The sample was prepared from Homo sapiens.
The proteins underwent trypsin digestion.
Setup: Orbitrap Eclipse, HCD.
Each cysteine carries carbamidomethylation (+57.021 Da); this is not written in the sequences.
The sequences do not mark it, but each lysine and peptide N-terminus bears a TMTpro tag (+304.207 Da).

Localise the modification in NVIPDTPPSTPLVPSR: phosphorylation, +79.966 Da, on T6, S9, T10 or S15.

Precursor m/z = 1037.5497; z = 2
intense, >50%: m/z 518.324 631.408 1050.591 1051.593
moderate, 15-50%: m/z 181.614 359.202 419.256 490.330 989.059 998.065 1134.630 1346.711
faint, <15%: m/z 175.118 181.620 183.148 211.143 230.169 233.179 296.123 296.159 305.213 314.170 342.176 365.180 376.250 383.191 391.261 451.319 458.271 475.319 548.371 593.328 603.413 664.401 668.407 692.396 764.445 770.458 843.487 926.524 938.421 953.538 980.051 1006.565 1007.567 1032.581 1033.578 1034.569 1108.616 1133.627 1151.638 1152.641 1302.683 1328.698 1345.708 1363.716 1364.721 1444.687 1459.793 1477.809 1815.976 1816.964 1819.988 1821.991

The ions y9 at 953.538 and y10 at 1050.591 fit T6 and not S9. Ion evidence (y9 at 953.538 and y10 at 1050.591) fits T6, not T10. Judged by y3 at 359.202, y6 at 668.407 and y10 at 1050.591, the fit is to T6 and not to S15. The peptide is NVIPDT(+79.97)PPSTPLVPSR, with the modification on T6.

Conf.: 99%
Peaks accounted for: 1050.59 = y10, 631.41 = b3, 518.32 = b2, 419.26 = b1, 490.33 = a2, 359.20 = y3, 926.52 = b6-H3PO4, 603.41 = a3, 668.41 = y6, 1345.71 = y13-H3PO4, 1133.63 = y11-H3PO4, 342.18 = y3-NH3, 843.49 = b5, 305.21 = cleaved tag, 175.12 = y1, 1032.58 = y10-H2O, 953.54 = y9, 391.26 = a1, 211.14 = int. IP, 383.19 = int. PPST, 593.33 = int. PPSTPL, 458.27 = y4, 183.15 = int. IP-CO